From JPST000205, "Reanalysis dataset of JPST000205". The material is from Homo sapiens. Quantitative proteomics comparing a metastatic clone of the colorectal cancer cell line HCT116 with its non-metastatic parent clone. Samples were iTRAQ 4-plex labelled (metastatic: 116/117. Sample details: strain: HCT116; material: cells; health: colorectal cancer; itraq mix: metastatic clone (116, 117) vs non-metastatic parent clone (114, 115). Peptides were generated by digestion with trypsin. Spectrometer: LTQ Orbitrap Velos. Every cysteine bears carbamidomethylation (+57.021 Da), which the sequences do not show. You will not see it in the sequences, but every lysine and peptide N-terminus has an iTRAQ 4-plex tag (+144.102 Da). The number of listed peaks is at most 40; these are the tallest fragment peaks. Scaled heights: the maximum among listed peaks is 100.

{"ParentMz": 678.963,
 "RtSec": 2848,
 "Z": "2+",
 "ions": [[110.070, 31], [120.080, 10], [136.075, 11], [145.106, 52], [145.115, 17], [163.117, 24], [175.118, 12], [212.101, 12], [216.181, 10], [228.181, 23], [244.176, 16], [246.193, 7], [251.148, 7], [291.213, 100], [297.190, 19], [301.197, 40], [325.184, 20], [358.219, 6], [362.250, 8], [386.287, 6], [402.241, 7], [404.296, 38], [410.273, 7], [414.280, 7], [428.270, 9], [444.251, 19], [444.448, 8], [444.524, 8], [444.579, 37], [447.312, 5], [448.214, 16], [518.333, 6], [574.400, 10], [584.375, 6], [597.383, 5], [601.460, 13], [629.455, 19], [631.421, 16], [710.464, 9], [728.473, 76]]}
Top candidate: VLKPGGLLK
Confidence: near certain, 99%
Other possibilities: none in contention
Chemical formula: C56[13C]9H117N14[15N]3O13 | Calculated monoisotopic mass: 1355.9230 Da | Explained intensity: 52% | Backbone bonds with an ion: 6 of 8 | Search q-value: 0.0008 | Source protein: Ribosomal RNA-processing protein 8 (RRP8, O43159) | Position in protein: 381-389 | Protein's organism: Homo sapiens | Measured neutral mass: 1355.911 Da
Explained peaks: 145.106 (cleaved tag) | 212.101 (internal-PGG) | 216.181 (a1) | 244.176 (b1) | 291.213 (y1) | 325.184 (internal-PGGL) | 386.287 (y2-H2O) | 404.296 (y2) | 574.400 (y4) | 601.460 (a3) | 629.455 (b3) | 631.421 (y5) | 728.473 (y6)